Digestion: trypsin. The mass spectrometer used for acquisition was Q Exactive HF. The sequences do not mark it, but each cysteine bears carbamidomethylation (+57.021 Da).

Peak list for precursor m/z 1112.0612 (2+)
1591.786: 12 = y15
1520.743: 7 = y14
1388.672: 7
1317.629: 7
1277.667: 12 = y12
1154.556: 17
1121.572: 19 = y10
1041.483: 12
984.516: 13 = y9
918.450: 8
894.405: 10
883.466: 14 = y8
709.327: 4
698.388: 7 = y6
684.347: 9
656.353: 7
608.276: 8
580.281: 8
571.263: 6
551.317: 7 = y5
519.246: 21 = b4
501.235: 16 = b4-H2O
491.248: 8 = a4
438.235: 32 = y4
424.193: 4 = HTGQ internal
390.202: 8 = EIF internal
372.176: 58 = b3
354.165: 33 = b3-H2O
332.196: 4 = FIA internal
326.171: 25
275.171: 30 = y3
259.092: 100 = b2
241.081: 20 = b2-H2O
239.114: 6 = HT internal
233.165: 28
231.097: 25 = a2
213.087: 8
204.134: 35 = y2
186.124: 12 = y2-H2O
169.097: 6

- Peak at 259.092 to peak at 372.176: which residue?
  The gap equals 113.084 and corresponds to leucine or isoleucine (L/I), which has a residue mass of 113.084.

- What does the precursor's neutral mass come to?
  With 1.00728 as the proton mass, (m/z − 1.00728) × 2 = 2222.108 Da.

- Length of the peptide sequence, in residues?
  Number of residues: 20.

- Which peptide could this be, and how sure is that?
  EEIFIANEGVHTGQFIYAGK, probability 99%

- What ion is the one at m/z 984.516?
  m/z 984.516 corresponds to y9, i.e. the last 9 residues (TGQFIYAGK), charge 1+.